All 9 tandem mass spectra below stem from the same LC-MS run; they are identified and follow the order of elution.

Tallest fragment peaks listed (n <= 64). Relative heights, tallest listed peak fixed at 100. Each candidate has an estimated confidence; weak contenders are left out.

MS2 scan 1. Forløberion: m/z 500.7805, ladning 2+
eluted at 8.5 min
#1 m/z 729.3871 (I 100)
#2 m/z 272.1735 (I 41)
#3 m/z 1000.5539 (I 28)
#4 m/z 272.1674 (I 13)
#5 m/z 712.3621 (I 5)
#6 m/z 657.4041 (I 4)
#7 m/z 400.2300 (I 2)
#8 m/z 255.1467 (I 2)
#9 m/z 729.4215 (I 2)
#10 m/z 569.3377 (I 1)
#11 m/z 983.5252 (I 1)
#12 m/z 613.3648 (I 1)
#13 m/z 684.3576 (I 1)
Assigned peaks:
b6	729.3871
y2	272.1735
precursor	1000.5539
b6-17	712.3621
b3	400.2300
y2-17	255.1467
Call: RKDTIDPR 90%
Precursor mass error: +0.3 ppm | Explained intensity: 88% | Neutral mass: 999.546 Da | Residues the ladder does not order: R1-D3, T4-D6, P7-R8

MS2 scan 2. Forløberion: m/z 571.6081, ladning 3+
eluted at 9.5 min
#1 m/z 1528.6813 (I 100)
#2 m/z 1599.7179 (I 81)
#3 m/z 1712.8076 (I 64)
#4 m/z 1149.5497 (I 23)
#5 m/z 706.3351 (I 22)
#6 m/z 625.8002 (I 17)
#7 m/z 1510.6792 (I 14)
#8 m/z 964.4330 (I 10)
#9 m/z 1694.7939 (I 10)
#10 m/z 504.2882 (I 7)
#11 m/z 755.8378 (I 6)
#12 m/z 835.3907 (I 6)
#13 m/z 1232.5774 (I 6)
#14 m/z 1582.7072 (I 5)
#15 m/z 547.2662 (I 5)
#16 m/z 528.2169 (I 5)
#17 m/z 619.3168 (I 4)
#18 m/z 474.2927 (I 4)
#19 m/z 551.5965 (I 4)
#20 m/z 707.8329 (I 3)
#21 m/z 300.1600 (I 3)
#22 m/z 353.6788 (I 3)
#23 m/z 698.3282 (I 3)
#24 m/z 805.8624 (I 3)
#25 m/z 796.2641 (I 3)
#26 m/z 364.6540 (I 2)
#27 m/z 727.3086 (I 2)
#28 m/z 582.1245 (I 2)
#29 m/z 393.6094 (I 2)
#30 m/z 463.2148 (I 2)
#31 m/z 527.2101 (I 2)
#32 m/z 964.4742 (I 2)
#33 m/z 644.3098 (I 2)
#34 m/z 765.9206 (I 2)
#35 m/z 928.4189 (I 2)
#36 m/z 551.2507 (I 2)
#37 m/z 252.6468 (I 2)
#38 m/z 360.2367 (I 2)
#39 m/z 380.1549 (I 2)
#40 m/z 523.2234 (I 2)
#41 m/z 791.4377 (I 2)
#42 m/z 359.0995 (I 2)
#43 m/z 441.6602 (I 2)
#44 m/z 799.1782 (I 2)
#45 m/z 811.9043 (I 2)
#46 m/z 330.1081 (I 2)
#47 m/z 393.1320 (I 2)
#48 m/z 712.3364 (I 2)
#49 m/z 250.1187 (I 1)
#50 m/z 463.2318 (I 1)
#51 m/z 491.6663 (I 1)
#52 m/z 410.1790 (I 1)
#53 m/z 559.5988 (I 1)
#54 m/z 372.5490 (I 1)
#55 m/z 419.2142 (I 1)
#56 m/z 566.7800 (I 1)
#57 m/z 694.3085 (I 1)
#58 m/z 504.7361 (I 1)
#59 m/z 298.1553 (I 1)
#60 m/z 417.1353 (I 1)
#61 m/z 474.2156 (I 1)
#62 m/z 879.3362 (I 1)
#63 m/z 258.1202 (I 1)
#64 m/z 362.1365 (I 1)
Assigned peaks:
y14	1528.6813
y15	1599.7179
precursor	1712.8076
y11	1149.5497
y7	706.3351
y12^2+	625.8002
y14-18	1510.6792
y9	964.4330
y5	504.2882
y14-18^2+	755.8378
y8	835.3907
y12-18	1232.5774
y15-17	1582.7072
y6	619.3168
b3	300.1600
y7^2+	353.6788
y13-18^2+	698.3282
b4	463.2148
y5^2+	252.6468
y3	360.2367
y9-17^2+	474.2156
Call: IADYTGKEESDGSGRK 99%
Precursor mass error: +0.7 ppm | Explained intensity: 80% | Neutral mass: 1711.802 Da | Residues the ladder does not order: G6-K7, G12-S13, G14-K16

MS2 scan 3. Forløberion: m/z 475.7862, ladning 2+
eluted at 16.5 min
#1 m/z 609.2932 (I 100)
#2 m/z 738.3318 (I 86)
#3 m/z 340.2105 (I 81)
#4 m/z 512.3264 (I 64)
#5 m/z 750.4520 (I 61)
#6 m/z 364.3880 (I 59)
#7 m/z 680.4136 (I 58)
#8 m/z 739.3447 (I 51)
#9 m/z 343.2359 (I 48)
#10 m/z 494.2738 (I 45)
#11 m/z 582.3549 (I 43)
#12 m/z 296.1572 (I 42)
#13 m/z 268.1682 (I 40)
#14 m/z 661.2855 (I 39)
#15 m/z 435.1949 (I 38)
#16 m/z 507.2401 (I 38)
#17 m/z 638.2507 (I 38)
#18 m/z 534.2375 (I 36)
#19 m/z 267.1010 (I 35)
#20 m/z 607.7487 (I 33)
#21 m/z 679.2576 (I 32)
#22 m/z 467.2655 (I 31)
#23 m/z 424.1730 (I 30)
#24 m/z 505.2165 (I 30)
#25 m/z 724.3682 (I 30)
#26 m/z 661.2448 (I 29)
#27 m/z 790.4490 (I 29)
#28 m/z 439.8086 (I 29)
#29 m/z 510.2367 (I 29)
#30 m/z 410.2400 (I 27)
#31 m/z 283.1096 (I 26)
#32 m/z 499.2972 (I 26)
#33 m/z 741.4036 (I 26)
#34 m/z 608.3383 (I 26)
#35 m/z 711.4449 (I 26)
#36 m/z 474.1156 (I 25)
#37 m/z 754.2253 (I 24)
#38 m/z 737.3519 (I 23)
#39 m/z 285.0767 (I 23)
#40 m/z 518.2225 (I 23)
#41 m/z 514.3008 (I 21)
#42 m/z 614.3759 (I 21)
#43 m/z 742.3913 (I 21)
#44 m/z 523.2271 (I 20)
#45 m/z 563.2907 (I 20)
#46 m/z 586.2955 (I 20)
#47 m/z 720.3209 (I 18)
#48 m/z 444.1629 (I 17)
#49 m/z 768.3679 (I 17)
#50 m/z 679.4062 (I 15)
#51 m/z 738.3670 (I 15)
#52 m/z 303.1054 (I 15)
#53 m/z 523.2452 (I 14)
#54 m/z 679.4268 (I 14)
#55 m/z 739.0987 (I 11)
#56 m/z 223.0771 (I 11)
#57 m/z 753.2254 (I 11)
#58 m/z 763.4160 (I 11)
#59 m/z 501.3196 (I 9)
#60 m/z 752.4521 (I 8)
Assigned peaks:
y7^2+	340.2105
y8	750.4520
y3	343.2359
y6	582.3549
precursor-17^2+	467.2655
b7	608.3383
y7	679.4062
Call: TVAPAPAPVK 90%
Precursor mass error: -1.9 ppm | Explained intensity: 16% | Neutral mass: 949.558 Da | Residues the ladder does not order: T1-V2, A5-A7, P8-K10

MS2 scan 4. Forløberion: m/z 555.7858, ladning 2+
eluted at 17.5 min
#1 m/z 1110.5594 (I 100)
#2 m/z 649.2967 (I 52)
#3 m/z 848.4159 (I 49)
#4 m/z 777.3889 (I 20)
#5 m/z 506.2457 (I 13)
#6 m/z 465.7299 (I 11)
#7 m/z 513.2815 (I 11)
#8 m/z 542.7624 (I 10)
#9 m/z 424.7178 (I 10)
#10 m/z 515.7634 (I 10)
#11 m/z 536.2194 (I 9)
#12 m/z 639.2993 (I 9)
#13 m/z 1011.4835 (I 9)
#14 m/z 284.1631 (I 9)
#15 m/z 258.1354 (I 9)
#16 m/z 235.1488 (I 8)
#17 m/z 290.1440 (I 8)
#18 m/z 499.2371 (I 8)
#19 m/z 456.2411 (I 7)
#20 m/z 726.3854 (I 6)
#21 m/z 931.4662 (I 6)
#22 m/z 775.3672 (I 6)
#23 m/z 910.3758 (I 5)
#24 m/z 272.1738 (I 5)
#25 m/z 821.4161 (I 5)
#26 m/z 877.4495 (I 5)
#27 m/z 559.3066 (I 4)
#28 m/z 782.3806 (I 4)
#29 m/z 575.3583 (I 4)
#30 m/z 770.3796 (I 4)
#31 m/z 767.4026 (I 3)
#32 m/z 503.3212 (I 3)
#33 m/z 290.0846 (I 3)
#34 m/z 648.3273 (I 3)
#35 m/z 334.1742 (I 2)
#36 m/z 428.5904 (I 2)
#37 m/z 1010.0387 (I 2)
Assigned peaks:
precursor	1110.5594
y5	649.2967
y7	848.4159
y6	777.3889
y8^2+	506.2457
y7^2+	424.7178
y4	536.2194
y8	1011.4835
a2	235.1488
y2	290.1440
b7	821.4161
b5	575.3583
b3	334.1742
Call: VYAKLMDDR 99%
Precursor mass error: +2.8 ppm | Explained intensity: 67% | Neutral mass: 1109.557 Da | Residues the ladder does not order: M6-D7, D8-R9

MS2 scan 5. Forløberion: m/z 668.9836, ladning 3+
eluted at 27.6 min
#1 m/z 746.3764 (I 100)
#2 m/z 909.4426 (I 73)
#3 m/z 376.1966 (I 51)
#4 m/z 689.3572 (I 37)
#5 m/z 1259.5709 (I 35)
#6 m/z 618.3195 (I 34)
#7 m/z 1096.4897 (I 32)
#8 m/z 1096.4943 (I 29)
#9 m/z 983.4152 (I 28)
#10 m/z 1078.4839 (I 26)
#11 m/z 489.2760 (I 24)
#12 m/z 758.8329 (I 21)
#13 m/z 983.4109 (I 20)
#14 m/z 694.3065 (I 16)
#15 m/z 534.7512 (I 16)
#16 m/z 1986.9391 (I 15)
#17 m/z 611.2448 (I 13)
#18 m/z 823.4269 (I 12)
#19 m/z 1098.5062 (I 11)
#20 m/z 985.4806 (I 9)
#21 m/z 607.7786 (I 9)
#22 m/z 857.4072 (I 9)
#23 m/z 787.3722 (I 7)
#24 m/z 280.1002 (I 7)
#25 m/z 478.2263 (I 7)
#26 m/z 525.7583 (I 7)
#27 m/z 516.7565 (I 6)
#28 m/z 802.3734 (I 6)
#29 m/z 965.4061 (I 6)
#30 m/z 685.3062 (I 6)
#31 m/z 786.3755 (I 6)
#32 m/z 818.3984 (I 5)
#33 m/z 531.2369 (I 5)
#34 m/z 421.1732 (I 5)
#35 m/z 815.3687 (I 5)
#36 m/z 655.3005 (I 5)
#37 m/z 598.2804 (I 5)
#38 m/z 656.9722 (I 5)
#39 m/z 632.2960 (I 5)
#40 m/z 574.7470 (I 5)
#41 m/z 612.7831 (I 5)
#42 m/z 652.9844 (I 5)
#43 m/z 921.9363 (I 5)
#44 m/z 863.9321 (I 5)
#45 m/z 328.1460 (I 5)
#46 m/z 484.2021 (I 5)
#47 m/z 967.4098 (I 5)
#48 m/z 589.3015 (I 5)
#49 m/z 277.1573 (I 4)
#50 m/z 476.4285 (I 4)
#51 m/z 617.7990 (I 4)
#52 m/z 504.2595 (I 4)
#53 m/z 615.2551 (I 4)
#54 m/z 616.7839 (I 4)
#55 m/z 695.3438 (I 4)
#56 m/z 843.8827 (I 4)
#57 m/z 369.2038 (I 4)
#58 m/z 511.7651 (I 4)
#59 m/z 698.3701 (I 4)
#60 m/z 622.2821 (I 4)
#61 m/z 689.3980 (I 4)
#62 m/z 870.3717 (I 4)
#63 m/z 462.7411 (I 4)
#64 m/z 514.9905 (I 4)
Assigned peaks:
y8	746.3764
y9	909.4426
y4	376.1966
y7	689.3572
b11	1259.5709
y6	618.3195
b10	1096.4943
b9	983.4152
b10-18	1078.4839
y5	489.2760
b14^2+	758.8329
b13^2+	694.3065
b5	611.2448
b9-18	965.4061
b13-18^2+	685.3062
internal YGAE	421.1732
b15^2+	815.3687
y17^2+	863.9321
b16^2+	843.8827
y10^2+	511.7651
Call: YDM[Oxidation]GKVDGTLYGAELGGSR 99%
Precursor mass error: +1.6 ppm | Explained intensity: 63% | Neutral mass: 2003.929 Da | Residues the ladder does not order: Y1-D2, M3-K5, V6-T9, G17-R19

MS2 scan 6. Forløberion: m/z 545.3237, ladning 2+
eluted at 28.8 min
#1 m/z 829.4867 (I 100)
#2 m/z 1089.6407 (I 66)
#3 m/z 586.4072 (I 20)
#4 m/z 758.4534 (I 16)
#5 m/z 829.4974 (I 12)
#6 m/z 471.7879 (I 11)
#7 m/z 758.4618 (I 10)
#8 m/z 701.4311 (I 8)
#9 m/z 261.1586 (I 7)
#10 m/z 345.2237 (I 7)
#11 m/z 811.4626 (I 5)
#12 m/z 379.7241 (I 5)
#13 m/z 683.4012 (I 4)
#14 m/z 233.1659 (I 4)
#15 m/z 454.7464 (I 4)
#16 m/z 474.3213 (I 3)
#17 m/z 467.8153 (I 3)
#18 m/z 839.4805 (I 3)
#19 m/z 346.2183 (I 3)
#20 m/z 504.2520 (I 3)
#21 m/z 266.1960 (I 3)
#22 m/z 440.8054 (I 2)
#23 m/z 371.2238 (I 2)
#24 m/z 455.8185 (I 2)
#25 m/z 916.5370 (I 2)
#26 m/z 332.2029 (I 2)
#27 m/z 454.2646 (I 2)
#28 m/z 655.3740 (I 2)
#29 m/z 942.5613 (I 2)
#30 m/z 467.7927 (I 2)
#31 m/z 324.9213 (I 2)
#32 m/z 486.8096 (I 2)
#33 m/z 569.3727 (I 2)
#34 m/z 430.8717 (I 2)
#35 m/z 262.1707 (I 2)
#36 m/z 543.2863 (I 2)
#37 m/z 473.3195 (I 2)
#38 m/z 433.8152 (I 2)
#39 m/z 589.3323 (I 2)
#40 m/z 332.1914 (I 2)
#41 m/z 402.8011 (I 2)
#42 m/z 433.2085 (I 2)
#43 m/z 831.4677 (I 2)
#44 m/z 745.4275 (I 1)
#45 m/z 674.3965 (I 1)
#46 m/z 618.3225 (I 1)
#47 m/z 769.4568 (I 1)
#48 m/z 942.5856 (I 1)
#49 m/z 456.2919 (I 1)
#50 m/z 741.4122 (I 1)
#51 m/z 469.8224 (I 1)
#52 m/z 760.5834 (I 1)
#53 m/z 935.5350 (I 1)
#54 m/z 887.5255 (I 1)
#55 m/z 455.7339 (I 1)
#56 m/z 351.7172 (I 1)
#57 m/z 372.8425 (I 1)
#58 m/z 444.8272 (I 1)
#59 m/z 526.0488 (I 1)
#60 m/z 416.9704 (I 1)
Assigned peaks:
y8	829.4867
precursor	1089.6407
y5	586.4072
y7	758.4534
y9^2+	471.7879
y6	701.4311
b2	261.1586
y3	345.2237
y8-18	811.4626
y7^2+	379.7241
a2	233.1659
b5	504.2520
y9	942.5613
y5-17	569.3727
y4	473.3195
b3	332.1914
b7	745.4275
y4-17	456.2919
y7-17	741.4122
Call: FLAGDLKGLR 99%
Precursor mass error: -1.3 ppm | Explained intensity: 73% | Neutral mass: 1088.633 Da | Residues the ladder does not order: G8-R10

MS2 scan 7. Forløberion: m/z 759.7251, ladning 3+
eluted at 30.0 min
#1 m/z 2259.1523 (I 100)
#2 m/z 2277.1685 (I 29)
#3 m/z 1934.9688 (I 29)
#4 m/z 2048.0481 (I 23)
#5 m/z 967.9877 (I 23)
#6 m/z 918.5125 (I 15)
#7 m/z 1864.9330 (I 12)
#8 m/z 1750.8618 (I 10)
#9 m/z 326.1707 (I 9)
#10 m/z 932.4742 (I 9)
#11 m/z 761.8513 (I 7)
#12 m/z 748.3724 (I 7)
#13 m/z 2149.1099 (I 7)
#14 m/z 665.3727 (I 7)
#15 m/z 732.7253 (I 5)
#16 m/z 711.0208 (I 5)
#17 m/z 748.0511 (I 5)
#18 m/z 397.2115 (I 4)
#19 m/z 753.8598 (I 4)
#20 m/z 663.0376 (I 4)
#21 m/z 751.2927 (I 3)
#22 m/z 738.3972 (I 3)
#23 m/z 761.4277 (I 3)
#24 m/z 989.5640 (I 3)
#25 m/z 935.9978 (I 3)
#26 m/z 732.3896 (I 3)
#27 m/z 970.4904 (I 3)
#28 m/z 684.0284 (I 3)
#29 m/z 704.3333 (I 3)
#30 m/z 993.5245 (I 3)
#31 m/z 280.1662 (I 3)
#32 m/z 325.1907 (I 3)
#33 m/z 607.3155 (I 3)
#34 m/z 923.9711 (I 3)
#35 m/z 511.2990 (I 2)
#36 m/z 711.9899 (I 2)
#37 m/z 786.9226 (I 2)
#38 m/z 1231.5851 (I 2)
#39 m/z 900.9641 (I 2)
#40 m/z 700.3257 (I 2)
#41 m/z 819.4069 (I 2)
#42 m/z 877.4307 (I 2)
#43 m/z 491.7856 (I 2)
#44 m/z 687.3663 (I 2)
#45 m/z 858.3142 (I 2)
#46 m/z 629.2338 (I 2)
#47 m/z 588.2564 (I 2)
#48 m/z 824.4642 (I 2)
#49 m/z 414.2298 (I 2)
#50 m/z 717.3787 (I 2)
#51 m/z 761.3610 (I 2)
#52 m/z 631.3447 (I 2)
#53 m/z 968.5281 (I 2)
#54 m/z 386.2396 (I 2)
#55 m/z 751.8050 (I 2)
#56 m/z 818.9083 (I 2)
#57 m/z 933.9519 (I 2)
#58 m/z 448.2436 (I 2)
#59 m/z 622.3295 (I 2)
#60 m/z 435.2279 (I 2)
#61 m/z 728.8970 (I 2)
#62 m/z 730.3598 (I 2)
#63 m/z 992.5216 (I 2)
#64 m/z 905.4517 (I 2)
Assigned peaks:
precursor	2277.1685
y17	1934.9688
y18	2048.0481
y17^2+	967.9877
y8	918.5125
y15	1750.8618
b3-17	326.1707
y16^2+	932.4742
b14-18^2+	748.3724
y19	2149.1099
y5	665.3727
b4-17	397.2115
precursor-64^3+	738.3972
y9	989.5640
y17-64^2+	935.9978
b3-18	325.1907
b17^2+	923.9711
b4	414.2298
a4	386.2396
y11-17^2+	622.3295
Call: QTLALDDM[Oxidation]LRDAPGVYAQRK 90%
Precursor mass error: -2.1 ppm | Explained intensity: 46% | Neutral mass: 2276.153 Da | Residues the ladder does not order: D6-D11, P13-V15, Y16-A17, Q18-K20

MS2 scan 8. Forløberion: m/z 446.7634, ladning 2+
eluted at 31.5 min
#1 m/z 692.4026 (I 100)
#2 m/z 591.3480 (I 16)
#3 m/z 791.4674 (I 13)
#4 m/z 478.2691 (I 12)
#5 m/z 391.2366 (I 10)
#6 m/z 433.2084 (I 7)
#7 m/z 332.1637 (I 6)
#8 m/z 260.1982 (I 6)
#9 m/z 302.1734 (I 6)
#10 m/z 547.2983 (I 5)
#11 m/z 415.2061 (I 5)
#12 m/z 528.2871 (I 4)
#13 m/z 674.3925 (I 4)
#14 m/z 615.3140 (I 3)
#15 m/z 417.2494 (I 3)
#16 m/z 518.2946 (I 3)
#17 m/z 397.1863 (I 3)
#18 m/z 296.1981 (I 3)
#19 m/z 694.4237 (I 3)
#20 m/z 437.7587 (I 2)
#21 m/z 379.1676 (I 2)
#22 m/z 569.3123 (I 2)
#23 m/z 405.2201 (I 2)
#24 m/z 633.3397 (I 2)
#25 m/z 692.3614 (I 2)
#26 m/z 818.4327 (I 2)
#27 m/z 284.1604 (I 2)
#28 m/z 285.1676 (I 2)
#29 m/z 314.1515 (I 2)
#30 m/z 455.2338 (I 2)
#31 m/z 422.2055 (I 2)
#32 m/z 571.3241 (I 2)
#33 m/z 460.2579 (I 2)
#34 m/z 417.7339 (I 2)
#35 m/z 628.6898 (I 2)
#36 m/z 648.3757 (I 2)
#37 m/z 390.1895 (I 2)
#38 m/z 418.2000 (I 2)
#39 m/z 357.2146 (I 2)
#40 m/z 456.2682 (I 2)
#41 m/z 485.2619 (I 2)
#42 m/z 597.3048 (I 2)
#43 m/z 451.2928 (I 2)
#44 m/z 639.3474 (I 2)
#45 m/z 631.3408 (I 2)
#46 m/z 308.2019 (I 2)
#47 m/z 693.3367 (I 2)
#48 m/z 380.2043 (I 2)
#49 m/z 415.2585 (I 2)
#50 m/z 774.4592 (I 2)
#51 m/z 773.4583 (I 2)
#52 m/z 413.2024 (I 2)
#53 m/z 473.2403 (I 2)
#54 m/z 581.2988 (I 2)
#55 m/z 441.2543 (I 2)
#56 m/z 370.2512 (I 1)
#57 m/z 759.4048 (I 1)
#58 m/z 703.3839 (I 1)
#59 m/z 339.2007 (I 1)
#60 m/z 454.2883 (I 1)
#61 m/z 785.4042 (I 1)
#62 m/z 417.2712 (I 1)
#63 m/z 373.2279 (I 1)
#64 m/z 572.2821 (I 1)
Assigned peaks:
y6	692.4026
y5	591.3480
y7	791.4674
y4	478.2691
y3	391.2366
internal LSM	332.1637
y2	260.1982
b3	302.1734
y6-18	674.3925
b6-18	615.3140
precursor-18^2+	437.7587
b6	633.3397
b3-18	284.1604
internal LSM-18	314.1515
y4-18	460.2579
b4	415.2585
y7-18	773.4583
y3-18	373.2279
Call: TVTLSMLK 99%
Precursor mass error: +2.6 ppm | Explained intensity: 65% | Neutral mass: 891.512 Da | Residues the ladder does not order: L7-K8

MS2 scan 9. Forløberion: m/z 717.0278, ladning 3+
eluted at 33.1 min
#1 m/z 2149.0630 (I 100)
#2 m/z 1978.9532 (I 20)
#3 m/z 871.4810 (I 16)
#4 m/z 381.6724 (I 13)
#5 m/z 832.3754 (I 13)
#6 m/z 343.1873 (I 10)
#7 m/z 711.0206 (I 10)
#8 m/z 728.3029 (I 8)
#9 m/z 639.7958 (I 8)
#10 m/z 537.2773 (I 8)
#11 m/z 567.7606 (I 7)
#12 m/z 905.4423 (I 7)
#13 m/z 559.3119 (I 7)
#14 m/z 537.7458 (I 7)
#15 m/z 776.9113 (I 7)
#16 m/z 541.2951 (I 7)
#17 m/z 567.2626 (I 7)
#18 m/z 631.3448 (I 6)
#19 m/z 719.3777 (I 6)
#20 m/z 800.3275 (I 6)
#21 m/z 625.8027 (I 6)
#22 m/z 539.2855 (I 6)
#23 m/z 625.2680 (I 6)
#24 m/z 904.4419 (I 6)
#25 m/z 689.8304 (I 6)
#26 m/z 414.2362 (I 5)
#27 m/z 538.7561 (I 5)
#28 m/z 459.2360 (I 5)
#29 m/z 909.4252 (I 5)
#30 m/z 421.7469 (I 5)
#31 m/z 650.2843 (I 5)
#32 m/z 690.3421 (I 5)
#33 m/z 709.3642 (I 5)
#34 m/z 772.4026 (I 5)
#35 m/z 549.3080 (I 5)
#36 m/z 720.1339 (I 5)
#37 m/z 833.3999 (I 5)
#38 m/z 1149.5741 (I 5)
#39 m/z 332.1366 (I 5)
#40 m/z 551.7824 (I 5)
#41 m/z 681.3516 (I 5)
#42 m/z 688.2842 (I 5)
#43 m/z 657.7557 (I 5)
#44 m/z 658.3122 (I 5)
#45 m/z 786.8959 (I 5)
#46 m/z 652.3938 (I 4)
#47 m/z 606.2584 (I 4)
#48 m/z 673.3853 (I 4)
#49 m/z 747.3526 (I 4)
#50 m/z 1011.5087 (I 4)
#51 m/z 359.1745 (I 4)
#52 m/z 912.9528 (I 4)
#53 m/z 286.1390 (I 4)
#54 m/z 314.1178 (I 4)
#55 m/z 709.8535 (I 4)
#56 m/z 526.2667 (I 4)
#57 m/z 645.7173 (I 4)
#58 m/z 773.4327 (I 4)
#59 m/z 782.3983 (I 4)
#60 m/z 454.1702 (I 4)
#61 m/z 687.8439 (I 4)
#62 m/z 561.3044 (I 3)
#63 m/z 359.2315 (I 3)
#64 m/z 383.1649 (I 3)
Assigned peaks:
precursor	2149.0630
y19	1978.9532
y8	871.4810
b9	832.3754
precursor-18^3+	711.0206
b13^2+	639.7958
y5	559.3119
b11^2+	537.7458
y5-18	541.2951
b6	567.2626
b16-18^2+	786.8959
b7-18	606.2584
y18-17^2+	912.9528
Call: VAHGDSGHALEGFVNVPLSDK 90%
Precursor mass error: +0.7 ppm | Explained intensity: 44% | Neutral mass: 2148.062 Da | Residues the ladder does not order: V1-A2, H3-S6, G7-A9, L10-E11, G12-F13, V14-V16, P17-K21

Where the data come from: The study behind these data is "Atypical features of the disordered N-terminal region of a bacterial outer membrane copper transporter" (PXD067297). The sample was prepared from Caulobacter vibrioides NA1000. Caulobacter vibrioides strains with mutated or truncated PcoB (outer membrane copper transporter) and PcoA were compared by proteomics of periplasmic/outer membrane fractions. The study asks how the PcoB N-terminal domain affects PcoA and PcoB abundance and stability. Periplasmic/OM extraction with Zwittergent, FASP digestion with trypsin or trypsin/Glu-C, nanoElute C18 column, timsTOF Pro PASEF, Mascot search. Recorded for this sample: strain: NA1000; medium: PYE. Enzymatic digestion was performed using trypsin. These spectra were measured on timsTOF Pro.